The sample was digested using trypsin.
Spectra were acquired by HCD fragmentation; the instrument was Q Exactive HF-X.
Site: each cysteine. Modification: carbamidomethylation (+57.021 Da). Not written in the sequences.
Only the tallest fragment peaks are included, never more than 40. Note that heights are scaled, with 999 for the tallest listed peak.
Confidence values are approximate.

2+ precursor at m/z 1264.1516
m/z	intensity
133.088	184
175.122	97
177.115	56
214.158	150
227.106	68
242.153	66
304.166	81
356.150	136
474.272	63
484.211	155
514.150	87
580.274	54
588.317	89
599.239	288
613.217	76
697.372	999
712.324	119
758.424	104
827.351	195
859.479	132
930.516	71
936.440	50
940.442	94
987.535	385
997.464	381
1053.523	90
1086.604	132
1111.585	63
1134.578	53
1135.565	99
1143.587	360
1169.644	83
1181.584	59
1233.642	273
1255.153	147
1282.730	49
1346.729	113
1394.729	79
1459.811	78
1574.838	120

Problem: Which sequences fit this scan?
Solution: QIPEEQDIDLIM(+15.99)VGATGLNAVER
Match confidence: firm, 99%

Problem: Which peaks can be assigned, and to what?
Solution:
y1 175.12
a2 214.16
int. PE 227.11
b2 242.15
y2 304.17
int. PEE 356.15
y4 474.27
int. PEEQ 484.21
b5-NH3 580.27
y5 588.32
int. PEEQD 599.24
int. PEEQDI 712.32
y7 758.42
y8 859.48
y9 930.52
b8-NH3 936.44
y10 987.54
y11 1086.60
y21-CH4SO++ 1111.59
y21-H2O++ 1134.58
y21++ 1143.59
y12-CH4SO 1169.64
b10 1181.58
y12 1233.64
prec-H2O++ 1255.15
y13-CH4SO 1282.73
y13 1346.73
y14 1459.81
y15 1574.84